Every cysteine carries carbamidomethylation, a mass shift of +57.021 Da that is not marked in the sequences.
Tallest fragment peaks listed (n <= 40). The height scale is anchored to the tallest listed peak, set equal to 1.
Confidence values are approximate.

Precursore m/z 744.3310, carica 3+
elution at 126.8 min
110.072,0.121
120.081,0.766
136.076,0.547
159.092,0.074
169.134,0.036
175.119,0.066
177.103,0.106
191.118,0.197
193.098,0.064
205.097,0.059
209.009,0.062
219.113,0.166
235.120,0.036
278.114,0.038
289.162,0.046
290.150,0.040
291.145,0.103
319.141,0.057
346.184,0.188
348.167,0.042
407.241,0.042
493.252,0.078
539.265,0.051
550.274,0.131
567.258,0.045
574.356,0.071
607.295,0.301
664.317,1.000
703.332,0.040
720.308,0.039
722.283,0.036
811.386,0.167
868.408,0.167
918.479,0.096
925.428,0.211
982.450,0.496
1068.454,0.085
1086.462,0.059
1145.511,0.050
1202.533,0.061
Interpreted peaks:
175.119  y(1)
289.162  y(3)
346.184  y(4)
493.252  y(5)
550.274  y(6)
607.295  y(7)
664.317  y(8)
811.386  y(9)
868.408  y(10)
925.428  y(11)
982.450  y(12)
1145.511  y(13)
1202.533  y(14)
219.113  b(2)
290.150  b(3)
567.258  b(6)
1086.462  b(13)
720.308  b(9)-H2O
1068.454  b(13)-H2O
191.118  a(2)
539.265  a(6)
177.103  internal GF-CO
205.097  internal GF
278.114  internal GGY
319.141  internal GGGF
120.081  imm F
136.076  imm Y
Peptide candidates:
1. AFAGGYGGGFGSGYGGGFGGGFGGGR - 0.99
Theoretical neutral mass: 2229.9617 Da | Precursor error: +4.3 ppm

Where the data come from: This one is from Homo sapiens. How were the ions fragmented? By HCD.